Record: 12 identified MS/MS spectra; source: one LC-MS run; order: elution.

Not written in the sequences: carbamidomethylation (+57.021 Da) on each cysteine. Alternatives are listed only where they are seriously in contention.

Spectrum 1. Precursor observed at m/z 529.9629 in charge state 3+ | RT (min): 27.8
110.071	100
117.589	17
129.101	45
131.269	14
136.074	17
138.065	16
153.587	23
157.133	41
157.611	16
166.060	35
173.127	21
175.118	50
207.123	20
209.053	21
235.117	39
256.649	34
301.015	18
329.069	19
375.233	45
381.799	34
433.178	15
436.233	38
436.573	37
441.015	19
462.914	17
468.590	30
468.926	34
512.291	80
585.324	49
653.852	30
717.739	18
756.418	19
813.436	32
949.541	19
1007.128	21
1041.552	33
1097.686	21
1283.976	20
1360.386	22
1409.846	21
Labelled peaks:
175.118 → y1
375.233 → y3
512.291 → y4
256.649 → y4^2
756.418 → y6
813.436 → y7
1041.552 → y9
585.324 → y10^2
653.852 → y11^2
468.590 → y12^3
157.133 → a2
207.123 → internal PH-CO
235.117 → internal PH
110.071 → H immonium
468.926 → y12^3 13C
Putative IDs: {"LAPHKDIGMLHTVR": "very strong"}
Calculated monoisotopic mass: 1586.8715 Da

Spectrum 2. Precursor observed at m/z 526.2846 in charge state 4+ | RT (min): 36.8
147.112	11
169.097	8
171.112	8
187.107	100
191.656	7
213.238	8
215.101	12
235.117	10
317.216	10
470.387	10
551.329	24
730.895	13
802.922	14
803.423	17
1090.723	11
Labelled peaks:
147.112 → y1
317.216 → y3
551.329 → y5
730.895 → y13^2
802.922 → y15^2
215.101 → b2
187.107 → a2
171.112 → internal GL
235.117 → internal PH
803.423 → y15^2 13C
Putative IDs: {"DVGLIGSHGQTVHHLPHGIK": "strong"}
Calculated monoisotopic mass: 2101.1181 Da

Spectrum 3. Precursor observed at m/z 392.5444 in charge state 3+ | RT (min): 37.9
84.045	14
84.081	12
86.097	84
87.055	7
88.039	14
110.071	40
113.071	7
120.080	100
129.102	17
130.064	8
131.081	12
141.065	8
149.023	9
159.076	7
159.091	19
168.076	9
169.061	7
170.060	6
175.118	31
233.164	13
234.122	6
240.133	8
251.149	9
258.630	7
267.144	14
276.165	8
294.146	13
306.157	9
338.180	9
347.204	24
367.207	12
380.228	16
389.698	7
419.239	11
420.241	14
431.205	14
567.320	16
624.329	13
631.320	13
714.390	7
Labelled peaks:
294.146 → y2
431.205 → y3
631.320 → y5
389.698 → y6^2
129.102 → y1-H2O
367.207 → y3-CH4SO
714.390 → y6-CH4SO
168.076 → b2-H2O
169.061 → b2-NH3
267.144 → b3-H2O
380.228 → b4-H2O
251.149 → internal LH
338.180 → internal SLH
84.045 → Q-NH3 immonium
84.081 → K-NH3 immonium
86.097 → L/I immonium
110.071 → H immonium
120.080 → F immonium
Putative IDs: {"QGVLFSLHM(ox)K": "strong"}
Calculated monoisotopic mass: 1174.6169 Da

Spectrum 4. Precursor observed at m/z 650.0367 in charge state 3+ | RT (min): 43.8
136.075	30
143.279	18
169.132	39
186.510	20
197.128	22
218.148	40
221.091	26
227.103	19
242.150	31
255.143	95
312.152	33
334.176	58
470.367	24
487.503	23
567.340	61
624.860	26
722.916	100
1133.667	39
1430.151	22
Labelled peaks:
218.148 → y2
1133.667 → y11
567.340 → y11^2
624.860 → y12^2
722.916 → y14^2
221.091 → b2
334.176 → b3
169.132 → internal VP-CO
197.128 → internal VP
242.150 → internal GLA
312.152 → internal PVD
136.075 → Y immonium
Putative IDs: {"YGLAVPVDPSRPPGKPVAK": "strong"}
Calculated monoisotopic mass: 1947.0942 Da

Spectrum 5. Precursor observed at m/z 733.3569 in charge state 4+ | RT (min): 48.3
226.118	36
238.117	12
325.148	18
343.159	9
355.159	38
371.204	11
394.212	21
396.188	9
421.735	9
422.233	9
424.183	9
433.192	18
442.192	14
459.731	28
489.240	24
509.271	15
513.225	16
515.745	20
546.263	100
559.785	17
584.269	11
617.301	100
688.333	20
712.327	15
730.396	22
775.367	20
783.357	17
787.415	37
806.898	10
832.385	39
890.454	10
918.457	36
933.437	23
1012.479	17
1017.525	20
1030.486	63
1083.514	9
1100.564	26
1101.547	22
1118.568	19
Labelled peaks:
489.240 → y5
546.263 → y6
617.301 → y7
688.333 → y8
775.367 → y9
832.385 → y10
933.437 → y11
1030.486 → y12
515.745 → y12^2
433.192 → b4
730.396 → b7
787.415 → b8
394.212 → b8^2
918.457 → b9
459.731 → b9^2
1017.525 → b10
509.271 → b10^2
1118.568 → b11
559.785 → b11^2
1012.479 → y12-H2O
1083.514 → y13-H2O
1100.564 → b11-H2O
806.898 → b16-H2O^2
226.118 → internal PQ
343.159 → internal PTGS
355.159 → internal PQE
442.192 → internal PQES
513.225 → internal PQESA
584.269 → internal PQESAA
Putative IDs: {"SAHHLALGMVTPQESAAQAPTGSAAGGAADR": "very strong"}
Calculated monoisotopic mass: 2929.4101 Da

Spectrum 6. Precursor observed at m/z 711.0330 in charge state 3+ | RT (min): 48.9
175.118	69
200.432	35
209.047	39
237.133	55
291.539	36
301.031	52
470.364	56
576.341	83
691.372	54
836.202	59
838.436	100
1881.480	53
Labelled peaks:
175.118 → y1
576.341 → y5
691.372 → y6
838.436 → y7
237.133 → b2
Putative IDs: {"VHYHGTLIDGTVFDSSVKR": "strong"}
Calculated monoisotopic mass: 2130.0858 Da

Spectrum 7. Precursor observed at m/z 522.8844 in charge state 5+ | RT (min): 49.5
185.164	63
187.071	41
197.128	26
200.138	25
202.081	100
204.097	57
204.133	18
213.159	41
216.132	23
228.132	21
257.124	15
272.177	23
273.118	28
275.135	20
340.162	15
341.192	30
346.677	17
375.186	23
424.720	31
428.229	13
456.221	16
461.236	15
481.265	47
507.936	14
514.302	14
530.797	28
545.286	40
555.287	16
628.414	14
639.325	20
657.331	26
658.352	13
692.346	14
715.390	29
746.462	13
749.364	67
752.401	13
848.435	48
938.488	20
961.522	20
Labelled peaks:
204.133 → y2
341.192 → y3
456.221 → y4
555.287 → y5
692.346 → y6
346.677 → y6^2
749.364 → y7
375.186 → y7^2
848.435 → y8
424.720 → y8^2
961.522 → y9
481.265 → y9^2
530.797 → y10^2
202.081 → b2
273.118 → b3
185.164 → internal IV-CO
197.128 → internal PV
200.138 → internal NL-CO
213.159 → internal IV
216.132 → internal SK
228.132 → internal NL
Putative IDs: {"SNAPVVSKPSENLNIVIVGHVDHGK": "strong"}
Calculated monoisotopic mass: 2609.3925 Da

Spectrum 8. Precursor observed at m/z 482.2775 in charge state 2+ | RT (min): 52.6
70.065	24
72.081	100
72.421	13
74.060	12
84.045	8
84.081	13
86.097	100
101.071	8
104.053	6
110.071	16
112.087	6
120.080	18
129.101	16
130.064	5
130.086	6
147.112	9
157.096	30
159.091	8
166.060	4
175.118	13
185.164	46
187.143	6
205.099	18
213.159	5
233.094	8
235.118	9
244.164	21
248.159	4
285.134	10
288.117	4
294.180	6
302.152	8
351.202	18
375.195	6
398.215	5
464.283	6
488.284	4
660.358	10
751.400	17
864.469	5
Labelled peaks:
147.112 → y1
294.180 → y2
351.202 → y3
464.283 → y4
751.400 → y7
213.159 → b2
129.101 → y1-H2O
130.086 → y1-NH3
185.164 → a2
288.117 → internal DAT
72.081 → V immonium
74.060 → T immonium
84.081 → K-NH3 immonium
86.097 → L/I immonium
120.080 → F immonium
Putative IDs: {"VLDATLGFK": "very strong"}
Calculated monoisotopic mass: 962.5437 Da

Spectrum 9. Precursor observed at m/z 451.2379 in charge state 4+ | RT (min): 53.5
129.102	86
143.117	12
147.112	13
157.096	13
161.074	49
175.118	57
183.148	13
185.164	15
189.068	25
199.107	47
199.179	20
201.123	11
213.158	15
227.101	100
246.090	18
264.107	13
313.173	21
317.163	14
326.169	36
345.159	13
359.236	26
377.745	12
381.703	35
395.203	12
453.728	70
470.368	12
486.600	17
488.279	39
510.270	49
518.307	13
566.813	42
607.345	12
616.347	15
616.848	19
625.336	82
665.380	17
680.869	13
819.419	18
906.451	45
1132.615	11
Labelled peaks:
175.118 → y1
359.236 → y3
488.279 → y4
625.336 → y5
313.173 → y5^2
381.703 → y6^2
819.419 → y7
906.451 → y8
453.728 → y8^2
510.270 → y9^2
1132.615 → y10
566.813 → y10^2
616.347 → y11^2
680.869 → y12^2
486.600 → y13^3
189.068 → b2
246.090 → b3
345.159 → b4
607.345 → y11-H2O^2
161.074 → a2
317.163 → a4
129.102 → internal GV-CO
157.096 → internal GV
185.164 → internal VL-CO
199.107 → internal PE-CO
201.123 → internal LS
213.158 → internal VL
227.101 → internal PE
326.169 → internal VPE
395.203 → internal LSGH
616.848 → y11^2 13C
Putative IDs: {"GMGVPEVLLSGHHEAIR": "very strong"}
Calculated monoisotopic mass: 1800.9305 Da

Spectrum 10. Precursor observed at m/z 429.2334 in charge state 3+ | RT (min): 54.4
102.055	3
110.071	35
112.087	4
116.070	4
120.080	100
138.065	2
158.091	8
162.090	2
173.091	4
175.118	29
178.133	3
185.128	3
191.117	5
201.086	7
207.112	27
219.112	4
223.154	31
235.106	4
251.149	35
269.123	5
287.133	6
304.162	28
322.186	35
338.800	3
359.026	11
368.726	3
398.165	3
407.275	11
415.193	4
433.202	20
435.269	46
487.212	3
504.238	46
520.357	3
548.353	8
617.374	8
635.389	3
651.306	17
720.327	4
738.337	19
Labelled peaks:
175.118 → y1
304.162 → y2
433.202 → y3
504.238 → y4
651.306 → y5
738.337 → y6
251.149 → b2
322.186 → b3
435.269 → b4
548.353 → b5
635.389 → b6
158.091 → y1-NH3
287.133 → y2-NH3
415.193 → y3-H2O
487.212 → y4-NH3
720.327 → y6-H2O
617.374 → b6-H2O
223.154 → a2
407.275 → a4
520.357 → a5
173.091 → internal AE-CO
185.128 → internal IA
191.117 → internal FA-CO
201.086 → internal AE
207.112 → internal SF-CO
219.112 → internal FA
235.106 → internal SF
102.055 → E immonium
110.071 → H immonium
112.087 → R-NH3 immonium
120.080 → F immonium
Putative IDs: {"HIALISFAEER": "very strong"}
Calculated monoisotopic mass: 1284.6826 Da

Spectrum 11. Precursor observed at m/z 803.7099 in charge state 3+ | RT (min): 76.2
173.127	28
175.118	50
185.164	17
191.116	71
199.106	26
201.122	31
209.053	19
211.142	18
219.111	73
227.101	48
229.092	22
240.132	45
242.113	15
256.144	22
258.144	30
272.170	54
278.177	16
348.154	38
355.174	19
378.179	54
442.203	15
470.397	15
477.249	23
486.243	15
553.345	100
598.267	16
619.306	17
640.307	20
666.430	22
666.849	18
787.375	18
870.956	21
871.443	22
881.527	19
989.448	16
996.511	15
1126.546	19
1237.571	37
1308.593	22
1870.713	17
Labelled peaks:
378.179 → y3
477.249 → y4
640.307 → y5
1237.571 → y10
1308.593 → y11
787.375 → y13^2
201.122 → b2
258.144 → b3
240.132 → b3-H2O
173.127 → a2
598.267 → internal PEIEE
Putative IDs: {"LSGAMGTFAHQAPEIEEYVCAK": "strong"}
Calculated monoisotopic mass: 2408.1141 Da

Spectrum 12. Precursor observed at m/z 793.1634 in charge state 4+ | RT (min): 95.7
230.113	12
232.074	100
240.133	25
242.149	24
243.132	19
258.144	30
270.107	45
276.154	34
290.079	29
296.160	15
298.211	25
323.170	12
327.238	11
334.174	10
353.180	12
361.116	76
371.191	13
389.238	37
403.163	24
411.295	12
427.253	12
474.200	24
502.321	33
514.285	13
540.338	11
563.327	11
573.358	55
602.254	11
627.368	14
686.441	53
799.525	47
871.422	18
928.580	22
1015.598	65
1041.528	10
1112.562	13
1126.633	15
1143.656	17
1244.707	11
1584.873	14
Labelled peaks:
276.154 → y2
389.238 → y3
502.321 → y4
573.358 → y5
686.441 → y6
799.525 → y7
1015.598 → y9
1143.656 → y10
1244.707 → y11
1584.873 → y15
232.074 → b2
361.116 → b3
474.200 → b4
602.254 → b6
258.144 → y2-H2O
1126.633 → y10-NH3
563.327 → y10-H2O^2
230.113 → internal TQ
240.133 → internal PAA
242.149 → internal LAG
243.132 → internal EL
290.079 → internal CE
298.211 → internal LLA
334.174 → internal GIY
371.191 → internal ELAG
403.163 → internal CEL
411.295 → internal LLAL
427.253 → internal ELLA
Putative IDs: {"ACELAGIYVDDHKLPAATTQSELLALIEK": "very strong"}
Calculated monoisotopic mass: 3168.6377 Da

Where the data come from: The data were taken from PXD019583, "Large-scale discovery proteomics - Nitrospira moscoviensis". The sample comes from Nitrospira moscoviensis. Conditions of this sample: run type: fraction series; strain: M-1; genome: NZ_CP011801.1; material: cells; medium: NOB mineral salts medium with nitrite; setting: membrane bioreactor, steady state; extract: soluble protein fraction, high pH reversed-phase fractionated; fraction: high pH fraction 6. The proteins underwent trypsin digestion. Data were collected on Q Exactive.